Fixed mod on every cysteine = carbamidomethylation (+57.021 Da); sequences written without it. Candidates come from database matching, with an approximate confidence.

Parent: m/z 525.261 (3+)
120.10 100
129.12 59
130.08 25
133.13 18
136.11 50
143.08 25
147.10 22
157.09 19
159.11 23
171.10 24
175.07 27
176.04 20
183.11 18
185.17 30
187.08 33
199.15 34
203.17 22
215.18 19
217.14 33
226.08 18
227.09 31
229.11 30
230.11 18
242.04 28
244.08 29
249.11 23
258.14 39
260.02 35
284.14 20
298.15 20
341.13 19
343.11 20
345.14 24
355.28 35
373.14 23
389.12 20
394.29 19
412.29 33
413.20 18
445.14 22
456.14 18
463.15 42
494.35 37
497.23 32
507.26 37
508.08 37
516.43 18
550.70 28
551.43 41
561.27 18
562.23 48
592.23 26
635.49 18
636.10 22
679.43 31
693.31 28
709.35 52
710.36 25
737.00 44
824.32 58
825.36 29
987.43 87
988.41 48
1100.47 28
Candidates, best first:
1) TN(deam)SGLLYDFVCRK [firm]
Modifications: deamidation on N2
Elemental formula: C69H108N18O22S
Share of listed intensity explained: 47%
Measured neutral mass: 1572.761 Da
Residues the ladder does not order: S3-L5, C11-R12
Peak assignments:
120.10 100 F immonium
129.12 59 y1-18
130.08 25 ?
133.13 18 ?
136.11 50 Y immonium
143.08 25 ?
147.10 22 y1
157.09 19 ?
159.11 23 ?
171.10 24 ?
175.07 27 ?
176.04 20 ?
183.11 18 ?
185.17 30 ?
187.08 33 ?
199.15 34 ?
203.17 22 ?
215.18 19 ?
217.14 33 b2
226.08 18 ?
227.09 31 ?
229.11 30 ?
230.11 18 ?
242.04 28 ?
244.08 29 ?
249.11 23 ?
258.14 39 ?
260.02 35 ?
284.14 20 ?
298.15 20 ?
341.13 19 ?
343.11 20 b4-18
345.14 24 ?
355.28 35 y5^2+
373.14 23 ?
389.12 20 ?
394.29 19 ?
412.29 33 ?
413.20 18 ?
445.14 22 y3-18
456.14 18 b5-18
463.15 42 y3
494.35 37 y7^2+
497.23 32 ?
507.26 37 ?
508.08 37 ?
516.43 18 ?
550.70 28 y8^2+
551.43 41 ?
561.27 18 ?
562.23 48 y4
592.23 26 ?
635.49 18 ?
636.10 22 y10^2+ or b11^2+
679.43 31 y11^2+
693.31 28 ?
709.35 52 y5
710.36 25 y5 iso1
737.00 44 y12^2+
824.32 58 y6
825.36 29 y6 iso1
987.43 87 y7
988.41 48 y7 iso1
1100.47 28 y8

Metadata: This sample is of Plasmodium berghei anka origin. Fragments were measured at unit resolution, so match them within 0.5 m/z.